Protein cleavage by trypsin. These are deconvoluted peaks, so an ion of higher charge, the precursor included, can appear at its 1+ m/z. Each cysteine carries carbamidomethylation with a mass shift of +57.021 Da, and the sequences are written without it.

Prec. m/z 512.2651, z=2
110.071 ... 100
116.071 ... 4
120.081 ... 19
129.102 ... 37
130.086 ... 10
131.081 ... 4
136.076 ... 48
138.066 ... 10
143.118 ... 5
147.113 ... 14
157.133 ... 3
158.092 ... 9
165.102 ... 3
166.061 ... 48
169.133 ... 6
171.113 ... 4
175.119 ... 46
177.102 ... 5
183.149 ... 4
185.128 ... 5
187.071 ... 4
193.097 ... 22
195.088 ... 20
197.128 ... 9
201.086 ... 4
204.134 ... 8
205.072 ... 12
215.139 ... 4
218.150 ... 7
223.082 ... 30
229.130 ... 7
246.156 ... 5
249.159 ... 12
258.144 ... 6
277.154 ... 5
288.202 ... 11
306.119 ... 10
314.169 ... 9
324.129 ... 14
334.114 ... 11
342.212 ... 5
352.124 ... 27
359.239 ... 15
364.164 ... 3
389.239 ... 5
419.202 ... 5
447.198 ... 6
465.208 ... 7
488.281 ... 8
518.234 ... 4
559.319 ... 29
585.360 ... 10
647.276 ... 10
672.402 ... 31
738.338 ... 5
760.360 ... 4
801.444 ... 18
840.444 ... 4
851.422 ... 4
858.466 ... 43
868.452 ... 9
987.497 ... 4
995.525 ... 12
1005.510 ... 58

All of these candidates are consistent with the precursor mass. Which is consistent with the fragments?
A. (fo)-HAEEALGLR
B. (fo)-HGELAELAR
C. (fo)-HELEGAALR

B, i.e. (fo)-HGELAELAR.

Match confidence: highly likely, 90%
Peak annotations: 110.071 immonium H, 138.066 a(1), 157.133 int LA-CO, 158.092 y(1)-NH3, 166.061 b(1), 175.119 y(1), 185.128 int LA, 187.071 int GE, 195.088 a(2), 201.086 int AE, 205.072 b(2)-H2O, 223.082 b(2), 229.130 y(2)-NH3, 246.156 y(2), 314.169 int ELA, 324.129 a(3), 334.114 b(3)-H2O, 342.212 y(3)-NH3, 352.124 b(3), 359.239 y(3), 447.198 b(4)-H2O, 465.208 b(4), 488.281 y(4), 518.234 b(5)-H2O, 559.319 y(5), 647.276 b(6)-H2O, 672.402 y(6), 760.360 b(7)-H2O, 801.444 y(7), 858.466 y(8)